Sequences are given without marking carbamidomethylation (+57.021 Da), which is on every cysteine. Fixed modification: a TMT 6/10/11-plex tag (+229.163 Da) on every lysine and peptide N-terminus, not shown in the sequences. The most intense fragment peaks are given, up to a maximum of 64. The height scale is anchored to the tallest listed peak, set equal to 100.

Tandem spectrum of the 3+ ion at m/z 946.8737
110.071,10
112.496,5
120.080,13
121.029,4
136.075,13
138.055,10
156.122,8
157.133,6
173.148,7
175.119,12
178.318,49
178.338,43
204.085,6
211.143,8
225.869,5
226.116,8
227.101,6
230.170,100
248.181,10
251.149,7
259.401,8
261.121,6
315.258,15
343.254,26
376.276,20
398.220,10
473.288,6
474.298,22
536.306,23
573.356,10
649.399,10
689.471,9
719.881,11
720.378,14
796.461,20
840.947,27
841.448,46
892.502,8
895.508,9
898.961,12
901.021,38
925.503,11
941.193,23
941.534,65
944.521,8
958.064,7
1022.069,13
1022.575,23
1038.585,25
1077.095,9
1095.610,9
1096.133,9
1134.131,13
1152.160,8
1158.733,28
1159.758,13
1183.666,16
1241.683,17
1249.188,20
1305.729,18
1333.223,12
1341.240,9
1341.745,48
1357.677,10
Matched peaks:
- 376.276: y1 +K
- 536.306: y2 +C
- 649.399: y3 +I
- 796.461: y4 +F
- 925.503: y5 +E
- 1038.585: y6 +I
- 719.881: y9++ +RED
- 840.947: y11++ +IE
- 1077.095: y13++ +KD
- 343.254: b1 +I
- 474.298: b2 +M
- 573.356: b3 +V
- 1158.733: b6 +IKD
- 901.021: b11++
- 1095.610: b14++ +IEF
- 1152.160: b15++ +I
- 892.502: b11-NH3++
- 315.258: a1
- 941.193: p-NH3+++
- 120.080: imm(F)
- 230.170: intact tag
- 720.378: y9++ 13C
- 841.448: y11++ 13C
- 941.534: p-NH3+++ 13C
Putative peptide: IMVIKDIEREDIEFICK
Confidence in the match: secure, 99%
PTMs: only the fixed ones | Elemental formula: C119[13C]12H219N26[15N]3O35S2 | Theoretical neutral mass: 2837.6003 Da | Precursor error: -0.4 ppm | Explained intensity: 53% | Stretches of unproven order: K5-D6, I7-E8, R9-D11

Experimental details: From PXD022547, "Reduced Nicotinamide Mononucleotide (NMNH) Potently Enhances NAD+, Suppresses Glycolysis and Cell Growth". Derived from Homo sapiens. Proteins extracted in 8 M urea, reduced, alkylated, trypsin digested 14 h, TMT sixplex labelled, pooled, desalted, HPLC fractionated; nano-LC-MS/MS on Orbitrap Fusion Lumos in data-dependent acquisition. Conditions of this sample: material: cultured cells. Proteolysis was carried out with trypsin. Tandem mass spectra were obtained on Orbitrap Fusion Lumos by means of HCD fragmentation.